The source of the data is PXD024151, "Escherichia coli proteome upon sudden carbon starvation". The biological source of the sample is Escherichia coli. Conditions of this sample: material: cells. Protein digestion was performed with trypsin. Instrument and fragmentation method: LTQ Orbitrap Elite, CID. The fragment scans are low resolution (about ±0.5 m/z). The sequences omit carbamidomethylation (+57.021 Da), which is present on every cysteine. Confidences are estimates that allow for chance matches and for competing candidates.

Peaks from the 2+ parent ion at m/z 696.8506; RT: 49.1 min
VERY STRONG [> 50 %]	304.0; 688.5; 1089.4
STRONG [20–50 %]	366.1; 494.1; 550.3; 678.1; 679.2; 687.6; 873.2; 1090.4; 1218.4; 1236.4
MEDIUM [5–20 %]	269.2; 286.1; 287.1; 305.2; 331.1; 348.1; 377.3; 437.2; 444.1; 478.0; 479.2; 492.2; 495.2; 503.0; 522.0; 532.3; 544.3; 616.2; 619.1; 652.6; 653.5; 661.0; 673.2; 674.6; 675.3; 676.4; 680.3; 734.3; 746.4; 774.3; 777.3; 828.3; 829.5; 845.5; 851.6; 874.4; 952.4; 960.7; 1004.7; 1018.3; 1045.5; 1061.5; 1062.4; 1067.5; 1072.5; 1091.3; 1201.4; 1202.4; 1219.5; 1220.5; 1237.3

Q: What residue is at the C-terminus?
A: R, arginine.

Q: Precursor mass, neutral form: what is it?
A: With 1.00728 as the proton mass, (m/z − 1.00728) × 2 = 1391.687 Da.

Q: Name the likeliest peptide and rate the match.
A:
#1 RTMNLGTVSEER [firm, 99%]

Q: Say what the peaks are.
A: y2 = 304.0 | b10 = 1089.4 | prec-NH3++ = 688.5 | prec-H2O++ = 687.6 | b10 isotope = 1090.4 | b11 = 1218.4 | b8 = 873.2 | y11 = 1236.4 | y7 = 777.3 | b6 = 673.2 | b7 = 774.3 | b4 = 503.0 | y5 = 619.1 | b11 isotope = 1219.5 | b5 = 616.2 | y2-H2O = 286.1 | b11-NH3 = 1201.4 | y11 isotope = 1237.3

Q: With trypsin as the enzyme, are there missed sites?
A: 1, located after R1.

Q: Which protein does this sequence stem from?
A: Aerobic respiration control protein ArcA (arcA, P0A9Q3), residues 120 to 131.